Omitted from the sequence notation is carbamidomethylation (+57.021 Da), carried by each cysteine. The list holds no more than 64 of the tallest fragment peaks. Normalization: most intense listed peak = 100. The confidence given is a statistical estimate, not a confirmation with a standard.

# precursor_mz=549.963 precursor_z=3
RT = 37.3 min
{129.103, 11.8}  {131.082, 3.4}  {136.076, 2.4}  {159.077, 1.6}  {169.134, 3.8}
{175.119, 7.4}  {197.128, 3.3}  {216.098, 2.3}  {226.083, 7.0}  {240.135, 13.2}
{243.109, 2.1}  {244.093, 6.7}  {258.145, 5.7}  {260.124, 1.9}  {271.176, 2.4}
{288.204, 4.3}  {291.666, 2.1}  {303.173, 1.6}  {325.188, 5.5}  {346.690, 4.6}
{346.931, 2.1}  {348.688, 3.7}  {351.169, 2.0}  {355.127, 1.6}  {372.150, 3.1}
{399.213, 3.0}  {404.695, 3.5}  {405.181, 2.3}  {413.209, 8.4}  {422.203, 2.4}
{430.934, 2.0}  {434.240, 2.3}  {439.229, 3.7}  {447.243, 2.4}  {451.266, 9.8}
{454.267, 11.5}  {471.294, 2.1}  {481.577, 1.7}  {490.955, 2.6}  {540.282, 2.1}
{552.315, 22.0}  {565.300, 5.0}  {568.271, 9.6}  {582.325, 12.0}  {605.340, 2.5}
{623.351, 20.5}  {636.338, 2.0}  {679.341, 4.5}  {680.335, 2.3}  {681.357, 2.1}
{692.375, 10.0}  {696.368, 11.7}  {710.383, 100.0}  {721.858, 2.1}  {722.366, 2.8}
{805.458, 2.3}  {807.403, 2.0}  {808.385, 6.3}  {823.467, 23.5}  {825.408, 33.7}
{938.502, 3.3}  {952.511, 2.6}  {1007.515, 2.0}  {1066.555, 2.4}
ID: KEPVQNEISATYIR (near certain)
Mods: none | Formula: C72H118N20O24 | Matched intensity: 90% | Bonds covered: 11 of 13 | Protein: Nicotinamide/nicotinic acid mononucleotide adenylyltransferase 3 (NMNAT3, Q96T66) | Position in protein: 193-206 | Organism: Homo sapiens | Order not fixed by the main ion series: K1-E2, P3-V4
Peaks accounted for:
{129.103, 11.8}[?]  {131.082, 3.4}[internal SA-CO]  {136.076, 2.4}[immonium Y]  {159.077, 1.6}[internal SA]  {169.134, 3.8}[internal PV-CO]
{175.119, 7.4}[y_1]  {197.128, 3.3}[internal PV]  {216.098, 2.3}[internal NE-CO]  {226.083, 7.0}[internal NE-H2O]  {240.135, 13.2}[b_2-H2O]
{243.109, 2.1}[internal QN]  {244.093, 6.7}[internal NE]  {258.145, 5.7}[b_2]  {260.124, 1.9}[internal SAT]  {271.176, 2.4}[y_2-NH3]
{288.204, 4.3}[y_2]  {291.666, 2.1}[b_5^2+]  {303.173, 1.6}[y_5-H2O^2+]  {325.188, 5.5}[internal PVQ]  {346.690, 4.6}[y_6-H2O^2+]
{346.931, 2.1}[?]  {348.688, 3.7}[b_6^2+]  {351.169, 2.0}[?]  {355.127, 1.6}[?]  {372.150, 3.1}[internal QNE]
{399.213, 3.0}[?]  {404.695, 3.5}[b_7-NH3^2+]  {405.181, 2.3}[?]  {413.209, 8.4}[b_7^2+]  {422.203, 2.4}[?]
{430.934, 2.0}[?]  {434.240, 2.3}[y_3-NH3]  {439.229, 3.7}[internal PVQN]  {447.243, 2.4}[?]  {451.266, 9.8}[y_3]
{454.267, 11.5}[b_4]  {471.294, 2.1}[?]  {481.577, 1.7}[?]  {490.955, 2.6}[?]  {540.282, 2.1}[?]
{552.315, 22.0}[y_4]  {565.300, 5.0}[b_5-NH3]  {568.271, 9.6}[internal PVQNE]  {582.325, 12.0}[b_5]  {605.340, 2.5}[y_5-H2O]
{623.351, 20.5}[y_5]  {636.338, 2.0}[?]  {679.341, 4.5}[b_6-NH3]  {680.335, 2.3}[?]  {681.357, 2.1}[internal PVQNEI]
{692.375, 10.0}[y_6-H2O]  {696.368, 11.7}[b_6]  {710.383, 100.0}[y_6]  {721.858, 2.1}[?]  {722.366, 2.8}[?]
{805.458, 2.3}[y_7-H2O]  {807.403, 2.0}[b_7-H2O]  {808.385, 6.3}[b_7-NH3]  {823.467, 23.5}[y_7]  {825.408, 33.7}[b_7]
{938.502, 3.3}[b_8]  {952.511, 2.6}[y_8]  {1007.515, 2.0}[b_9-H2O]  {1066.555, 2.4}[y_9]

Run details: The sample was obtained from Homo sapiens. Precursors were fragmented using HCD.